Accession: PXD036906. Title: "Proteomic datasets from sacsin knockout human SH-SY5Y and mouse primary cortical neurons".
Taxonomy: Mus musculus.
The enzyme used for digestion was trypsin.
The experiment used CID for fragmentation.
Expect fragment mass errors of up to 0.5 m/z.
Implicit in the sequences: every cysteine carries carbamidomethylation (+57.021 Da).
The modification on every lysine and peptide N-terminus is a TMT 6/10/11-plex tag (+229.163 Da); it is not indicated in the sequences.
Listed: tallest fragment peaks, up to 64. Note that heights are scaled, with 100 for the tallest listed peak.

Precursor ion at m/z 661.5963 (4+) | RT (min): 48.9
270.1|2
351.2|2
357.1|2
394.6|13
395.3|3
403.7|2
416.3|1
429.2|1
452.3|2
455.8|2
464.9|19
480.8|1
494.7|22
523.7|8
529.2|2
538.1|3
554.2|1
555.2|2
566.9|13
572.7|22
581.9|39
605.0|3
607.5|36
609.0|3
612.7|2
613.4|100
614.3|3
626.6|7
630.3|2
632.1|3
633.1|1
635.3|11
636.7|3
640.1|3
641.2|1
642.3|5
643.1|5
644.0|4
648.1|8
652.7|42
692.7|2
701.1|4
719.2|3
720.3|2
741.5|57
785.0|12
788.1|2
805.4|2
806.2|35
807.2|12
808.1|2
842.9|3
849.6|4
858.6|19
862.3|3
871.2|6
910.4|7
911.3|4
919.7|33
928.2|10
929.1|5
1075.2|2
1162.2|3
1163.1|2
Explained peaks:
928.2 y10
464.9 y10++
741.5 y13++
494.7 y13+++
785.0 y14++
871.2 y16++
919.7 y17++
613.4 y17+++
806.2 b6
581.9 b10++
858.6 b13++
807.2 b6 13C
929.1 y10 13C
Candidate sequences:
1) SVSESSPGDSPVKPPEGSSGAAR | 99%
Modifications: only the fixed ones
Chemical formula: C105[13C]8H185N29[15N]2O41
Theoretical neutral mass: 2642.3553 Da
Precursor error: +0.3 ppm
Cleavages seen: 5 of 22
Precursor neutral mass: 2642.356 Da